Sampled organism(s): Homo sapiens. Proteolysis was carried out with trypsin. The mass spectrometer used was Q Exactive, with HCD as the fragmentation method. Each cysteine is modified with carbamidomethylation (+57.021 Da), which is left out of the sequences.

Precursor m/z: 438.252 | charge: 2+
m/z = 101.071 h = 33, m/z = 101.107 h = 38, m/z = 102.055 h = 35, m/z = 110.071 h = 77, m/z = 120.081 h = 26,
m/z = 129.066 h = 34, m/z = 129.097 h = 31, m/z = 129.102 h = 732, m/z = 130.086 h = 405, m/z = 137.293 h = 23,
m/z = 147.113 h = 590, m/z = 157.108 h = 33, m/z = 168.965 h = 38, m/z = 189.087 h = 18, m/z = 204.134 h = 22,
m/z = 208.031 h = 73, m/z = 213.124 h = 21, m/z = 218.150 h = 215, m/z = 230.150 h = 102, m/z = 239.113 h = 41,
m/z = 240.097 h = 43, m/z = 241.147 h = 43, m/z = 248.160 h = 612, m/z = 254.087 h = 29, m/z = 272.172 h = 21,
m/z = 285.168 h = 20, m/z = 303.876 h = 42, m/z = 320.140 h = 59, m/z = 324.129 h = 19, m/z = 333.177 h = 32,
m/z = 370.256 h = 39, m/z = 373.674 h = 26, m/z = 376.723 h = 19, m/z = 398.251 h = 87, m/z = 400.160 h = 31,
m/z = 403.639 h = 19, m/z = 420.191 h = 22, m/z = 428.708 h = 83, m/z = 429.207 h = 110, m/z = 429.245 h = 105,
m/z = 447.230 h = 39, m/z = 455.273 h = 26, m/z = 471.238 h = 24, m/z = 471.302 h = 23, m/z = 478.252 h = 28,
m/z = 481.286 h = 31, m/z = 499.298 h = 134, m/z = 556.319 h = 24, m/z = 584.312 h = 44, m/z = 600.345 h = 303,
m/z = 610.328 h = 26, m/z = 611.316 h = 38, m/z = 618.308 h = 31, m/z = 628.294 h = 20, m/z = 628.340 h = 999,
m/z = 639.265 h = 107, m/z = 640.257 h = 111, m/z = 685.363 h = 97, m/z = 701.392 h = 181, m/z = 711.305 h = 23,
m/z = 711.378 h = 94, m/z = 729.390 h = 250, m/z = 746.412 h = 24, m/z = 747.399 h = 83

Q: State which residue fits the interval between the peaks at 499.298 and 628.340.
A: Gap 129.042: glutamate (E), residue mass 129.043.

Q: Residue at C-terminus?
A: Lysine, K.

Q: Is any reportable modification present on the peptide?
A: The answer is no.

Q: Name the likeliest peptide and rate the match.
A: RQITETK
Confidence: fairly confident, 95%

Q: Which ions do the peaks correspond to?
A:
147.113,y1 +K
248.160,y2 +T
478.252,y4 +TE
285.168,b2 +RQ
398.251,b3 +I
499.298,b4 +T
628.340,b5 +E
729.390,b6 +T
129.102,y1-H2O
130.086,y1-NH3
230.150,y2-H2O
481.286,b4-H2O
241.147,b4-H2O++
610.328,b5-H2O
611.316,b5-NH3
711.378,b6-H2O
370.256,a3
471.302,a4
600.345,a5
701.392,a6
429.245,prec-H2O++
101.071,immonium Q
101.107,immonium K
102.055,immonium E

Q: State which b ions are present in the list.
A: b2, b3, b4, b5 and b6.

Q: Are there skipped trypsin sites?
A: After R1; 1 in total.